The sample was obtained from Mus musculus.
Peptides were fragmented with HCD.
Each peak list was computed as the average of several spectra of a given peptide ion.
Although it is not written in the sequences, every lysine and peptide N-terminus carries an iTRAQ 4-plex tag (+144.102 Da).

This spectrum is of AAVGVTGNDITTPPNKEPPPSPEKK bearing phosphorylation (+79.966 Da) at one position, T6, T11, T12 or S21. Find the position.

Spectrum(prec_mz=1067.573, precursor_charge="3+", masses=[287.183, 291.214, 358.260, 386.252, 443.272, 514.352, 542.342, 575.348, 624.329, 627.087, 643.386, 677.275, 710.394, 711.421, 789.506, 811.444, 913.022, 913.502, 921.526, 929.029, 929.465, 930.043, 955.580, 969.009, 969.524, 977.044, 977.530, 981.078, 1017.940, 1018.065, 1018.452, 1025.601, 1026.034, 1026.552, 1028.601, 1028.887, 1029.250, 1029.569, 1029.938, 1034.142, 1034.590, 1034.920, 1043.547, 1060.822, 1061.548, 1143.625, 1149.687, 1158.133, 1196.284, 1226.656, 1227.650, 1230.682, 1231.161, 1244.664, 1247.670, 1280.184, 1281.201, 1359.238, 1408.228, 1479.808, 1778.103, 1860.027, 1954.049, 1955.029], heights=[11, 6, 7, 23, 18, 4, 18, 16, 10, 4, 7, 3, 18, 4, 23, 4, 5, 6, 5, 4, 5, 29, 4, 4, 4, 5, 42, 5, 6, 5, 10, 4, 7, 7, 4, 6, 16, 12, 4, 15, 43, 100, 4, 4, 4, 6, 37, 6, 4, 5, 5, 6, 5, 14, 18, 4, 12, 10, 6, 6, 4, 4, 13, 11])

The peptide is AAVGVTGNDITTPPNKEPPPS(ph)PEKK; the site is S21. Ion(s) b17++ at 977.530, b12+ at 1244.664 and y8+ at 1247.670: match for S21, no match for T12. A modification at S21 accounts for b17++ at 977.530, b12+ at 1244.664 and y8+ at 1247.670, whereas one at T11 does not. The assignment to S21 agrees with b17++ at 977.530, b12+ at 1244.664 and y8+ at 1247.670, while the assignment to T6 does not.

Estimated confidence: 0.99
Identified fragments: y1+ +K = 291.214, y4+ +PEK = 789.506, y8+ = 1247.670, y8++ = 624.329, y12+ = 1860.027, y14++ +TP = 1029.569, y22++ = 1408.228, b2+ +AA = 287.183, b3+ +V = 386.252, b4+ +G = 443.272, b5+ +V = 542.342, b6+ +T = 643.386, b9+ +GND = 929.465, b11+ +IT = 1143.625, b12+ +T = 1244.664, b16++ = 913.022, b17+ +E = 1954.049, b17++ = 977.530, b18++ +P = 1026.034, y6-H3PO4+ = 955.580, y8-H3PO4+ = 1149.687, y8-H3PO4++ = 575.348, y13-H3PO4++ = 930.043, y20-H3PO4++ = 1281.201, y22-H3PO4++ = 1359.238, b12-H2O+ = 1226.656, b12-NH3+ = 1227.650, b17-NH3++ = 969.009, a3+ = 358.260, a5+ = 514.352, precursor-H3PO4+++ = 1034.920, precursor-H2O+++ = 1061.548, int. PPNKE = 710.394, b17-NH3++ iso1 = 969.524, b18++ iso1 = 1026.552, b17+ iso1 = 1955.029